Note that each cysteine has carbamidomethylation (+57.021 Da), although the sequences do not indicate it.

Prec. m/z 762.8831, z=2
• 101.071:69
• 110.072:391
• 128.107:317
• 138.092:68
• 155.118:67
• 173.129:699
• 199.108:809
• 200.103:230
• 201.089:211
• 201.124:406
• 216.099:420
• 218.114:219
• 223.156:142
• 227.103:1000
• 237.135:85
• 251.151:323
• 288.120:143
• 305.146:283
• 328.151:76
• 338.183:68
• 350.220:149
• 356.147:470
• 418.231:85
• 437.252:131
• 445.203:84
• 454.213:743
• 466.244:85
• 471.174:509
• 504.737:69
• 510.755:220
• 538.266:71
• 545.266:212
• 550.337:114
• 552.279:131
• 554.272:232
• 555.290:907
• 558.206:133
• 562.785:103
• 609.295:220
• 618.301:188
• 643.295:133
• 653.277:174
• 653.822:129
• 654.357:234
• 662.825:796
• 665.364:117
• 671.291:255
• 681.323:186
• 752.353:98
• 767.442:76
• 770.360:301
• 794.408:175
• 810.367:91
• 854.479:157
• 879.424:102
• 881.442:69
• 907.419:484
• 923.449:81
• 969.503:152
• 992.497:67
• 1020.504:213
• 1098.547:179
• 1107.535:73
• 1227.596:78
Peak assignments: 218.11: y2+ | 305.15: y3+ | 418.23: y4+ | 555.29: y5+ | 654.36: y6+ | 767.44: y7+ | 854.48: y8+ | 969.50: y9+ | 1098.55: y10+ | 1227.60: y11+ | 662.83: y12++ | 201.12: b2+ | 671.29: b6+ | 1107.54: b10+ | 554.27: b10++ | 200.10: y2-H2O+ | 201.09: y2-NH3+ | 288.12: y3-NH3+ | 538.27: y5-NH3+ | 653.82: y12-H2O++ | 653.28: b6-H2O+ | 545.27: b10-H2O++ | 173.13: a2+ | 643.30: a6+ | 199.11: int TP | 216.10: int SQ | 223.16: int HI-CO | 227.10: int PE | 237.14: int VH | 251.15: int HI | 328.15: int TPE | 338.18: int HIS | 350.22: int LVH | 356.15: int PEE | 437.25: int SLVH | 466.24: int HISQ | 471.17: int PEED | 558.21: int PEEDS | 101.07: imm(Q) | 110.07: imm(H)
Best match: VTPEEDSLVHISQA, very high, 99%
Modifications: none
Calculated monoisotopic mass: 1523.7468 Da
Explained intensity: 72%
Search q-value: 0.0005
Cleavage: one end was not made by the enzyme
Stretches of unproven order: V1-T2, Q13-A14

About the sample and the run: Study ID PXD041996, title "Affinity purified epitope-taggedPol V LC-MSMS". The sample was prepared from Arabidopsis thaliana. Sample conditions: strain: T87 cell line; material: cultured cells; genotype: stably expressing 3xFLAG-10xHis-NRPE1 and GFP; extract: anti-FLAG affinity purified Pol V complex; medium: JPL3 medium. The peptides come from proteins digested with trypsin. Instrument: Q Exactive (fragmentation by HCD).